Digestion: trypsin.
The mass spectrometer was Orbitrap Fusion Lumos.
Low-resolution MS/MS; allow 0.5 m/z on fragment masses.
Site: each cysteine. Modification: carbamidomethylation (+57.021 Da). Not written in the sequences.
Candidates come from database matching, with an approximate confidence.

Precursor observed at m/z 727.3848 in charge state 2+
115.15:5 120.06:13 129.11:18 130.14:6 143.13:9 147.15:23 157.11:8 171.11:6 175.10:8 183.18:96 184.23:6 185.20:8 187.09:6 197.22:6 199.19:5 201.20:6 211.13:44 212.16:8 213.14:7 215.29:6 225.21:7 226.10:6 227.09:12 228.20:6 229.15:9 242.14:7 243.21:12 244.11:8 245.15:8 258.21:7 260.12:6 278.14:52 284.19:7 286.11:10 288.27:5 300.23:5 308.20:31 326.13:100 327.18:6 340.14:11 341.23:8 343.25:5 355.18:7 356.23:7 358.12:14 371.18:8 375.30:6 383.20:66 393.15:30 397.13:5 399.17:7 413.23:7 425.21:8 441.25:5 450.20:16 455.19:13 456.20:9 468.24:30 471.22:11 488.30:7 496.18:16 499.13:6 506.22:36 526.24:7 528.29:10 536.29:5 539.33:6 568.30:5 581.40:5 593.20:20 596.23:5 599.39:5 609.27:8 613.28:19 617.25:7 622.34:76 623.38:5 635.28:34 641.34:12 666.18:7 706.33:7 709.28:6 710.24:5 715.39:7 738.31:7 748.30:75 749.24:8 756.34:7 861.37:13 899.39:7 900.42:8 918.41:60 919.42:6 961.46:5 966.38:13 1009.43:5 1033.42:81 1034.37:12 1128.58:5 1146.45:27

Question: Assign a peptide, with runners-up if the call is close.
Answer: [Gln->pyro-Glu]-QVPLDGILELDMK 99%

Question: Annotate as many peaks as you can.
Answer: 147.15 (y1), 278.14 (y2), 393.15 (y3), 506.22 (y4), 635.28 (y5), 748.30 (y6), 861.37 (y7), 918.41 (y8), 1033.42 (y9), 1146.45 (y10), 622.34 (y11²⁺), 211.13 (b2), 308.20 (b3), 536.29 (b5), 593.20 (b6), 706.33 (b7), 129.11 (y1-H2O), 260.12 (y2-H2O), 488.30 (y4-H2O), 617.25 (y5-H2O), 900.42 (y8-H2O), 1128.58 (y10-H2O), 183.18 (a2), 749.24 (y6 isotope), 919.42 (y8 isotope), 1034.37 (y9 isotope)

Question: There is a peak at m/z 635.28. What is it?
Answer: For m/z 635.28, the assignment is y5: the last 5 residues (ELDMK), charge 1+.

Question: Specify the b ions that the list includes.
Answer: b2, b3, b5, b6 and b7.